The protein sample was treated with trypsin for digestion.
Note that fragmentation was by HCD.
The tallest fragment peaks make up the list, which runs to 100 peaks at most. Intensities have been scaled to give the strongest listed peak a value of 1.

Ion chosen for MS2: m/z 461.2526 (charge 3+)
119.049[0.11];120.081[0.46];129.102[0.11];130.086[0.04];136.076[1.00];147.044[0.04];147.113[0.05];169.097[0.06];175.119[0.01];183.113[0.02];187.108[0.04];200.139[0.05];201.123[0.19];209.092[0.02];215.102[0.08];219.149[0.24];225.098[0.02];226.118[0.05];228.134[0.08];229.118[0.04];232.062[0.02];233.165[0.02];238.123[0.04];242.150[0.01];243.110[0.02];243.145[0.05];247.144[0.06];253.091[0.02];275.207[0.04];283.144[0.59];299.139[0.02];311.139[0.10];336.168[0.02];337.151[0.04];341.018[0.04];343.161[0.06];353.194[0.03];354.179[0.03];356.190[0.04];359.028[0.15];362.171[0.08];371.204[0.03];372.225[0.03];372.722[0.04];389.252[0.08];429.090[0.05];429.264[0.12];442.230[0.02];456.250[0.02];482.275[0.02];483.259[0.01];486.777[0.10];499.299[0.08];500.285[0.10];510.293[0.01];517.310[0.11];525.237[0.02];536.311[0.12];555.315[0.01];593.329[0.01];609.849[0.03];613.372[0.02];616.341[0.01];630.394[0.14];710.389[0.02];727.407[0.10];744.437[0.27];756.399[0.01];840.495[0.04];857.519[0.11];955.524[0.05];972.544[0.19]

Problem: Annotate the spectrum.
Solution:
120.081: F immonium
129.102: y1-H2O
130.086: y1-NH3
136.076: Y immonium
147.113: y1
187.108: VD-CO internal
200.139: IN-CO internal
201.123: DI-CO internal
215.102: VD internal
219.149: FV-CO internal
228.134: IN internal
229.118: DI internal
242.150: IQ internal
243.110: QN internal
243.145: NK internal
247.144: FV internal
275.207: y2
283.144: a2
311.139: b2
343.161: DIN internal
356.190: NIQ internal
362.171: FVD internal
371.204: QNK internal
372.225: y3-NH3
372.722: y6 2+
389.252: y3
429.264: y7 2+
442.230: VDIN internal
486.777: y8 2+
499.299: y4-H2O
500.285: y4-NH3
517.310: y4
525.237: b4
536.311: y9 2+
609.849: y10 2+
613.372: y5-NH3
630.394: y5
727.407: y6-NH3
744.437: y6
840.495: y7-NH3
857.519: y7
955.524: y8-NH3
972.544: y8

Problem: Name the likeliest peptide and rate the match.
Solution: YFVDINIQNKK (0.99)

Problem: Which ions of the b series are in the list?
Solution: b2 and b4.

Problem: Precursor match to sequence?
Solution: Referenced to the computed m/z of 461.2540, the error is -3.0 ppm.

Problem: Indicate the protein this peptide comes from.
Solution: Syntaphilin (SNPH, O15079), residues 166 to 176; the same sequence is also encoded elsewhere (other genes: 1).

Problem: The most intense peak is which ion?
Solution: The ion observed at m/z 136.076 is Y immonium. It represents the immonium ion of tyrosine.